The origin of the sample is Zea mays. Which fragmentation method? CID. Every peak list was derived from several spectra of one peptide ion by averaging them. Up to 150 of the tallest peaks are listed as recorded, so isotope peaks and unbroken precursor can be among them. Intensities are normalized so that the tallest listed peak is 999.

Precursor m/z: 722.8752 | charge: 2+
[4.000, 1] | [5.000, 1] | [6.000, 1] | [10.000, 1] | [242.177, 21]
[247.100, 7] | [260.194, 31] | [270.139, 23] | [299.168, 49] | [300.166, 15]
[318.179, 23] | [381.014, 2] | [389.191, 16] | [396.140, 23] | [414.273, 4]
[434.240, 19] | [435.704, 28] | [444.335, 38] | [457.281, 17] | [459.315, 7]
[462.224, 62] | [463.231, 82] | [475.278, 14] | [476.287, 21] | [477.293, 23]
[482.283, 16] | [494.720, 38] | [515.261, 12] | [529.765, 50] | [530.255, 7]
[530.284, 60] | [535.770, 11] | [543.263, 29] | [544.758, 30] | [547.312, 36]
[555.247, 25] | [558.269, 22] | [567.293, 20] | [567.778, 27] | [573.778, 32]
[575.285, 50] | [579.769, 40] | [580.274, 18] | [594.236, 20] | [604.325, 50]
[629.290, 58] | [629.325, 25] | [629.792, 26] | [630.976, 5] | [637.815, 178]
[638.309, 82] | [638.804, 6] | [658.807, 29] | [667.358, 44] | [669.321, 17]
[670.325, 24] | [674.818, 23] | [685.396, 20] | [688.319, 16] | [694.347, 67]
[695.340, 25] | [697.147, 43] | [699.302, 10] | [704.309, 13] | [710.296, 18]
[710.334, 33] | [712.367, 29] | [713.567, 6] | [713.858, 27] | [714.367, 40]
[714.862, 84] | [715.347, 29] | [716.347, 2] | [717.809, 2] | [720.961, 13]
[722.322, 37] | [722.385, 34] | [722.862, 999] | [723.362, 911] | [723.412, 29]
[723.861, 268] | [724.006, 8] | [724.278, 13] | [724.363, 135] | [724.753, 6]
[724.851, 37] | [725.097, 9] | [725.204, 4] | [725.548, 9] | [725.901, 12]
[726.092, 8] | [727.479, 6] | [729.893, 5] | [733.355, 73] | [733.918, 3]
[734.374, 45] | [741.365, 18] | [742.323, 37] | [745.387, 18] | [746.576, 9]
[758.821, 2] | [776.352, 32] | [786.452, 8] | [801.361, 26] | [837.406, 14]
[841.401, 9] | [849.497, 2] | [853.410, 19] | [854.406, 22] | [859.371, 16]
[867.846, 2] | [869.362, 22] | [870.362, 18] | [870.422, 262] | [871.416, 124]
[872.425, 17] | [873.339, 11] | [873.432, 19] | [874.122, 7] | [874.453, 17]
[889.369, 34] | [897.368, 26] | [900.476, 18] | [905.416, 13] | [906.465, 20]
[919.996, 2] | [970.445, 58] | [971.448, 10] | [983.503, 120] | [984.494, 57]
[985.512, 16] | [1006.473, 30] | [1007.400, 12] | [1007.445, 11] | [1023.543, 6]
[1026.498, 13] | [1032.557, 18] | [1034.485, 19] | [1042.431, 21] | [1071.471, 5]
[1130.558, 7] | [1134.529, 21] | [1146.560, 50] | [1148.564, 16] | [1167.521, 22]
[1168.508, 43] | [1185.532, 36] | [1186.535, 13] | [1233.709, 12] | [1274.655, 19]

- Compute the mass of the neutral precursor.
  Computed: 1443.736 Da. Method: (m/z − 1.00728) × 2.

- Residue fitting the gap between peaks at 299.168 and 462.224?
  gap=163.056; residue=tyrosine (Y); residue mass=163.063

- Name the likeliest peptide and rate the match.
  GLQYLHEESQLK
Chance of being right: 99%
Competing matches: -

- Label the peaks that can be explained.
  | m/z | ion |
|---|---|
| 260.19 | y2+ |
| 299.17 | b3+ |
| 396.14 | int HEE |
| 435.70 | y7++ |
| 457.28 | y4-H2O+ |
| 462.22 | b4+ |
| 475.28 | y4+ |
| 558.27 | b5-NH3+ |
| 573.78 | y9++ |
| 604.33 | y5+ |
| 629.29 | y10-NH3++ |
| 629.79 | y10-NH3++ 13C |
| 637.82 | y10++ |
| 638.31 | y10++ 13C |
| 638.80 | y10++ 13C2 |
| 694.35 | y11++ |
| 695.34 | b6-NH3+ |
| 712.37 | b6+ |
| 713.86 | prec-H2O++ |
| 714.37 | prec-NH3++ |
| 715.35 | y6-H2O+ |
| 716.35 | y6-H2O+ 13C |
| 722.86 | prec++ |
| 723.36 | prec++ 13C |
| 723.86 | prec++ 13C2 |
| 724.36 | prec++ 13C3 |
| 733.36 | y6+ |
| 841.40 | b7+ |
| 853.41 | y7-NH3+ |
| 870.42 | y7+ |
| 871.42 | y7+ 13C |
| 872.43 | y7+ 13C2 |
| 873.43 | y7+ 13C3 |
| 970.45 | b8+ |
| 971.45 | b8+ 13C |
| 983.50 | y8+ |
| 984.49 | y8+ 13C |
| 985.51 | y8+ 13C2 |
| 1146.56 | y9+ |
| 1167.52 | b10-H2O+ |
| 1168.51 | b10-NH3+ |
| 1185.53 | b10+ |
| 1186.54 | b10+ 13C |
| 1274.66 | y10+ |

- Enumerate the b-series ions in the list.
  b3, b4, b6, b7, b8 and b10.

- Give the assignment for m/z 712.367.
  That's b6+ at m/z 712.367, in other words the first 6 residues (GLQYLH), charge 1+.